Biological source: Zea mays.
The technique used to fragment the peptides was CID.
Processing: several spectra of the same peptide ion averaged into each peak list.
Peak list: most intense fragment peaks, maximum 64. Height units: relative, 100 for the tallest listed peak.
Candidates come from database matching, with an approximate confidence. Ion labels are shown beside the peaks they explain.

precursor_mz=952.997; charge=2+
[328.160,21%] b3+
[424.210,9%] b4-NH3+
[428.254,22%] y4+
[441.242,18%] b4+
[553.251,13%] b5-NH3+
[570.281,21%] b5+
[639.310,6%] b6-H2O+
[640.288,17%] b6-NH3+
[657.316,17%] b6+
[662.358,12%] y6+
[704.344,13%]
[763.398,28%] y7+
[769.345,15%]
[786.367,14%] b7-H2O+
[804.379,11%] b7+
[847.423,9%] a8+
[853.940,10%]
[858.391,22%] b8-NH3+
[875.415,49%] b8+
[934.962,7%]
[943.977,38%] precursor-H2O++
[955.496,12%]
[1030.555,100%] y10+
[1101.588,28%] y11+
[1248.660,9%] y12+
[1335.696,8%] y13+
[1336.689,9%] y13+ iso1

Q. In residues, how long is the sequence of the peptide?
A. Residue count: 18.

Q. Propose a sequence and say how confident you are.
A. QAQIESFAPGLTYAPVGR
Reliability: very strong
Alternative assignments: -

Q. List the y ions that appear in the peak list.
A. y4, y6, y7, y10, y11, y12 and y13.

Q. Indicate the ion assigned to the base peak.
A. It is y10+ at m/z 1030.555: the last 10 residues (PGLTYAPVGR), charge 1+.